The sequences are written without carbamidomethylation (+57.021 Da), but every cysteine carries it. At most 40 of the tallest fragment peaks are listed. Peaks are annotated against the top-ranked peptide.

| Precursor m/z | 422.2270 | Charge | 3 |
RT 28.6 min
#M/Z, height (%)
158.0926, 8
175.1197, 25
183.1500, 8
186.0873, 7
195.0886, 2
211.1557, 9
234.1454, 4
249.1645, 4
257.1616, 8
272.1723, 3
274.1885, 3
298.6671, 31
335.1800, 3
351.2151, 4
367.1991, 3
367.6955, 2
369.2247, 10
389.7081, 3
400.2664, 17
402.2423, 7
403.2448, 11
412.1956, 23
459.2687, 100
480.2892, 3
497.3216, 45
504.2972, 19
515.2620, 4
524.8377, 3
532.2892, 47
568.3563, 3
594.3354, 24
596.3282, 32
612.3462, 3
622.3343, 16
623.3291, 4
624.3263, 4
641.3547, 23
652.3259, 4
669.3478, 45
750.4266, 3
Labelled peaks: 158.0926 -> y1-NH3; 175.1197 -> y1; 186.0873 -> int(GQ); 195.0886 -> int(HG); 257.1616 -> y2-NH3; 274.1885 -> y2; 298.6671 -> y5++; 335.1800 -> b5++; 367.1991 -> y6++; 402.2423 -> y3; 403.2448 -> b3; 459.2687 -> y4; 504.2972 -> a4; 515.2620 -> b4-NH3; 532.2892 -> b4; 596.3282 -> y5; 641.3547 -> a5; 652.3259 -> b5-NH3; 669.3478 -> b5
Peptide: RVFEHHGQVR
Confidence in the match: secure
Modifications: none; Formula: C55H85N21O14; Calculated mass: 1263.6585 Da; Share of listed intensity explained: 66%; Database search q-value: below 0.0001; Measured neutral mass: 1263.659 Da

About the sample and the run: The sample analysed here came from Homo sapiens. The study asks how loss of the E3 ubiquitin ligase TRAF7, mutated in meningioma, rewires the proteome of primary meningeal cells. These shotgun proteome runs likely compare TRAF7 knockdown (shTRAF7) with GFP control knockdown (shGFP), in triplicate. Sample conditions: material: primary meningeal cells; extract: tryptic digest, total proteome. The digesting enzyme was trypsin. Analysis was carried out on Q Exactive HF.